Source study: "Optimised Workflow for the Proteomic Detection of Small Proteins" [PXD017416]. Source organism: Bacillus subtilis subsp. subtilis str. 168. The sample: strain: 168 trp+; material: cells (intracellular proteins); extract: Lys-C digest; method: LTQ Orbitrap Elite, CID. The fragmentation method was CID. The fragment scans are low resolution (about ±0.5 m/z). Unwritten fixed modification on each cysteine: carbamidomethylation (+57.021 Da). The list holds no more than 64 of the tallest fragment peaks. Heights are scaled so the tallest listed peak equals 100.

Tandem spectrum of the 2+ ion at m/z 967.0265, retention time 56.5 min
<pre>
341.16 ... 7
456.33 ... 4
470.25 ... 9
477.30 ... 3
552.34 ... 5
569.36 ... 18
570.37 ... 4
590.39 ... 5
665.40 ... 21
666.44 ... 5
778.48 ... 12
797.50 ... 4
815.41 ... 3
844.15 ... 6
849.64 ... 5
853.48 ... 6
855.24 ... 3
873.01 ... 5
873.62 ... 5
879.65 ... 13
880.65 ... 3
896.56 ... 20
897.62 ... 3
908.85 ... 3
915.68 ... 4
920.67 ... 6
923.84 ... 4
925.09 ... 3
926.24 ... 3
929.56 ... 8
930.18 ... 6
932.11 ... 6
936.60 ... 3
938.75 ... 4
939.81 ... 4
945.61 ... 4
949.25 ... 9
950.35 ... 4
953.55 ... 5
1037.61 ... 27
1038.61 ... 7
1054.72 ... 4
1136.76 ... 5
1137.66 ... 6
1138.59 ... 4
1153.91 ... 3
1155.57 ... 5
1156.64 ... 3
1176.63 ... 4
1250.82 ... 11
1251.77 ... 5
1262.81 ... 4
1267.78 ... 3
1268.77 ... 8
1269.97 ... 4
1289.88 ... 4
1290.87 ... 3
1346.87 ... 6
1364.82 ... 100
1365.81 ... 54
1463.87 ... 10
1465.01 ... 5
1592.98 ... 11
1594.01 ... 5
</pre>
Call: NLIEVPMVGTTIPHEIIG, 99%
PTMs: none; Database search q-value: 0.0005; Protein's organism: Bacillus subtilis; Measured neutral mass: 1932.038 Da
Interpreted peaks:
- 341.16: b3
- 470.25: b4
- 552.34: b5-NH3
- 569.36: b5
- 570.37: b5 isotope
- 665.40: y6
- 666.44: b6
- 778.48: y7
- 797.50: b7
- 853.48: y16(2+)
- 879.65: y8
- 880.65: y8 isotope
- 896.56: b8
- 897.62: b8 isotope
- 936.60: b9-NH3
- 953.55: b9
- 1037.61: y10
- 1038.61: y10 isotope
- 1054.72: b10
- 1136.76: y11
- 1137.66: b11-H2O
- 1155.57: b11
- 1156.64: b11 isotope
- 1250.82: b12-H2O
- 1267.78: y12
- 1268.77: b12
- 1269.97: b12 isotope
- 1346.87: y13-H2O
- 1364.82: y13
- 1463.87: y14
- 1465.01: y14 isotope
- 1592.98: y15
- 1594.01: y15 isotope